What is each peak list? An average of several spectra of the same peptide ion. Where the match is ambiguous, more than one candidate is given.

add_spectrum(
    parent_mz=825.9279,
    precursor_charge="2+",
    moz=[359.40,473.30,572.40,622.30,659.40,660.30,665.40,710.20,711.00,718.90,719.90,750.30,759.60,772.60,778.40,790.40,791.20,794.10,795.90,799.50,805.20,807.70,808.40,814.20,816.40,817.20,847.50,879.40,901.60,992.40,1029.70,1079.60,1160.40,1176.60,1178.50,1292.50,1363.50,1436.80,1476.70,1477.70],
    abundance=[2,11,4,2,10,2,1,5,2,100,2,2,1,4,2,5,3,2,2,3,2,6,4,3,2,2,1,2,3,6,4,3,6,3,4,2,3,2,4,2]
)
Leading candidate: DVPYFQELSVNAIR
Estimated probability: 99%
Formula: C75H115N19O23 | Calculated monoisotopic mass: 1649.8413 Da | Intensity explained: 76% | Organism: Schizosaccharomyces pombe | Order not fixed by the main ion series: D1-V2, P3-Y4, N11-A12
Annotation:
| m/z | ion |
|---|---|
| 473.30 | y4+ |
| 572.40 | y5+ +V |
| 659.40 | y6+ +S |
| 772.60 | y7+ +L |
| 901.60 | y8+ +E |
| 1029.70 | y9+ +Q |
| 1176.60 | y10+ +F |
| 1436.80 | y12+ +PY |
| 718.90 | y12++ |
| 879.40 | b7+ |
| 992.40 | b8+ +L |
| 1079.60 | b9+ +S |
| 1178.50 | b10+ +V |
| 1363.50 | b12+ +NA |
| 1476.70 | b13+ +I |
| 1160.40 | b10-H2O+ |
| 660.30 | y6+ M+1 |
| 1477.70 | b13+ M+1 |

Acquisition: The sample comes from Schizosaccharomyces pombe. Note that fragmentation was by CID. MS2 resolution: low (0.5 m/z tolerance).